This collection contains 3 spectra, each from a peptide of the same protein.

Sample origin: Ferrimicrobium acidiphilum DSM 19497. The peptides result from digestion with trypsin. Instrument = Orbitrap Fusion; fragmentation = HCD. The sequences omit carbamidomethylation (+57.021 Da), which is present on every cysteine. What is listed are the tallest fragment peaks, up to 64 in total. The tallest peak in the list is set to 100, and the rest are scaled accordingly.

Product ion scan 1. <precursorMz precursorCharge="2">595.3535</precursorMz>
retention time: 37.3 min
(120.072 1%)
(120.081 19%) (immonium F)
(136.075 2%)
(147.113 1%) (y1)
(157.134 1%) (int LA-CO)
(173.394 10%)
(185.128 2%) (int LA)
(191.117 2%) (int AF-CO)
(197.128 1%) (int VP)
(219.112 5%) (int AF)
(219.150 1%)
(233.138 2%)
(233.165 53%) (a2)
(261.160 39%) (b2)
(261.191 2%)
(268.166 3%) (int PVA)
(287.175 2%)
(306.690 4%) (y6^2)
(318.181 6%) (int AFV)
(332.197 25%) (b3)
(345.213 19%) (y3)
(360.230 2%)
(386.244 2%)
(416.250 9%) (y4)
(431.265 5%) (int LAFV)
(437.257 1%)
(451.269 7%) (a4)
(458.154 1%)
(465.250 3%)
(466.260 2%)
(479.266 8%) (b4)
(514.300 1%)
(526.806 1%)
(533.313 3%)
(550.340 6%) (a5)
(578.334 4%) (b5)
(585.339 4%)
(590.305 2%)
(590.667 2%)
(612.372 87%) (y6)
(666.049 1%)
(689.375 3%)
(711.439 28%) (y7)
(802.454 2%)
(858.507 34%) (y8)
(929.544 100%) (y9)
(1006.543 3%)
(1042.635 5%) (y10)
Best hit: FLAFVPVAPTK - confident

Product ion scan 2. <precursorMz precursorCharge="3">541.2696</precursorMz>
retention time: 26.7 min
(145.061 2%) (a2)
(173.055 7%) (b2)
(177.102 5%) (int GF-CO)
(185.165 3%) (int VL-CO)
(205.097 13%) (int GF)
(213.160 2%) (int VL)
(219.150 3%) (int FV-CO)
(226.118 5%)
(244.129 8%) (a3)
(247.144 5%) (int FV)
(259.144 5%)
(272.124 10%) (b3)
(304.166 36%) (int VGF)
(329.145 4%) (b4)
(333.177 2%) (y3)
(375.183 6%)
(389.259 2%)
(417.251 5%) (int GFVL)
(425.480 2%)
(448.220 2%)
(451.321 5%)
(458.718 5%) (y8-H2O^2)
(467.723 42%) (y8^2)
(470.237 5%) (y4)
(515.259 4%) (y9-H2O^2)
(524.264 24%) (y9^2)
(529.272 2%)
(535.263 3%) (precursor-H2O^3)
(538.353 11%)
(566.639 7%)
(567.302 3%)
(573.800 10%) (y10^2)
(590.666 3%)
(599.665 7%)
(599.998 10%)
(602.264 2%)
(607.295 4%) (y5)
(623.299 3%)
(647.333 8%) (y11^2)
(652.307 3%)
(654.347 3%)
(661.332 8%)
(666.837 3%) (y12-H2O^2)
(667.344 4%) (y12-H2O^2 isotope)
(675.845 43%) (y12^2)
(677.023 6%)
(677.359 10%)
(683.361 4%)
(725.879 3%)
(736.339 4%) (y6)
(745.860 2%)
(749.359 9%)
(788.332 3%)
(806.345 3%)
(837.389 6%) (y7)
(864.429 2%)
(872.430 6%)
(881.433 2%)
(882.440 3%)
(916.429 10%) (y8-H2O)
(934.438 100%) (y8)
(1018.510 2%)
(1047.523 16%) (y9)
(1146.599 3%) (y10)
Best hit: DGVGFVLPTEHHGEK - confident

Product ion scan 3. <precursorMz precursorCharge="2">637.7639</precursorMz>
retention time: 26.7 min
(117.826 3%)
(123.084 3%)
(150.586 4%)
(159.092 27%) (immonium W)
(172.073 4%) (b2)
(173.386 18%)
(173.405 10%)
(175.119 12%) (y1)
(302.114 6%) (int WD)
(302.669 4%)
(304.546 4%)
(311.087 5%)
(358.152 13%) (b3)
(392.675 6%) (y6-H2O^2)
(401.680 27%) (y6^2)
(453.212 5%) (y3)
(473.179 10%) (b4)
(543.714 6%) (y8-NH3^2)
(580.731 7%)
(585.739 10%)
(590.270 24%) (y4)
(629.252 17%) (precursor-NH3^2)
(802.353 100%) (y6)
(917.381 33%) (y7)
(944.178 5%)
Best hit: NGWDPDHYDR - confident

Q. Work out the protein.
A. L-2,4-diaminobutyrate decarboxylase (ddc, A0A0D8FQK6).

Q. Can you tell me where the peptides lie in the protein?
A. FLAFVPVAPTK (77-87), NGWDPDHYDR (397-406), DGVGFVLPTEHHGEK (414-428).

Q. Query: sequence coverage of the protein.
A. They cover 8% of the protein, 36 of its 458 residues.